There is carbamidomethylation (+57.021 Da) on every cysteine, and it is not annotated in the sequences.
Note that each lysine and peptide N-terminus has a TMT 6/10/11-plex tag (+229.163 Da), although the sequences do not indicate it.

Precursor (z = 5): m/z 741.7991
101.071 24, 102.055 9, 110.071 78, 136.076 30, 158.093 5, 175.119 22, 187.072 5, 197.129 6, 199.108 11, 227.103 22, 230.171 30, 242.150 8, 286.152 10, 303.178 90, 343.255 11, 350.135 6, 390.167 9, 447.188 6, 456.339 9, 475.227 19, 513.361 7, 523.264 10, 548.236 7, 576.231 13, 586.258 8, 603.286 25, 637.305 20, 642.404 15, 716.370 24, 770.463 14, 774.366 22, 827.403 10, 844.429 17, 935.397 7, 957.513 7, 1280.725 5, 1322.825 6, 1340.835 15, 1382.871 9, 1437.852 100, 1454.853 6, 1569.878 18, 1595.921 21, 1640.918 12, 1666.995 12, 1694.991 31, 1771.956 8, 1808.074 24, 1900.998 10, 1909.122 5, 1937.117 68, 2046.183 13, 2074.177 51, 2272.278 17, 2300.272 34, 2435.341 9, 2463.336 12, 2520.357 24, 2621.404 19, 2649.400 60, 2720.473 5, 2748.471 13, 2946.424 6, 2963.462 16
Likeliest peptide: KKFACN(deam)GTVIEHPEYGEVIQLQGDQR
Conf.: secure
Modified residues: deamidation on N6
Precursor error: -0.3 ppm
Matched intensity: 81%
Bonds covered: 18 of 25
Measured neutral mass: 3703.959 Da
Residues the ladder does not order: K1-C5, G7-T8, P13-E14, G23-D24
Fragment annotation: imm Q at 101.07 | imm E at 102.06 | imm H at 110.07 | imm Y at 136.08 | y1-NH3 at 158.09 | y1 at 175.12 | int GE at 187.07 | int PE-CO at 199.11 | int PE at 227.10 | intact tag at 230.17 | int IQ at 242.15 | y2-NH3 at 286.15 | y2 at 303.18 | int EYG at 350.14 | int PEY at 390.17 | int PEYG at 447.19 | y4 at 475.23 | int PEYGE at 576.23 | y5-NH3 at 586.26 | y5 at 603.29 | y6 at 716.37 | y7-NH3 at 827.40 | y7 at 844.43 | y8 at 957.51 | b5 at 1322.83 | b6 at 1437.85 | b8 at 1595.92 | a9 at 1667.00 | b9 at 1694.99 | b10 at 1808.07 | a11 at 1909.12 | b11 at 1937.12 | a12 at 2046.18 | b12 at 2074.18 | a14 at 2272.28 | b14 at 2300.27 | a15 at 2435.34 | b15 at 2463.34 | b16 at 2520.36 | a17 at 2621.40 | b17 at 2649.40 | a18 at 2720.47 | b18 at 2748.47

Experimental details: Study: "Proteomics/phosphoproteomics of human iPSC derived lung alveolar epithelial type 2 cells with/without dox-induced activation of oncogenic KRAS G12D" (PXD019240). Sampled organism(s): Homo sapiens. Sample details: strain: iPSC line with NKX2-1 GFP and SFTPC tdTomato reporters; material: iPSC-derived alveolar epithelial type 2 cells; genotype: doxycycline-inducible KRAS G12D in AAVS1; extract: whole proteome; tmt mix: doxycycline vs vehicle. The enzyme used for digestion was trypsin. Instrument = Q Exactive HF-X. The software merged each recognised isotope cluster into one peak at charge 1.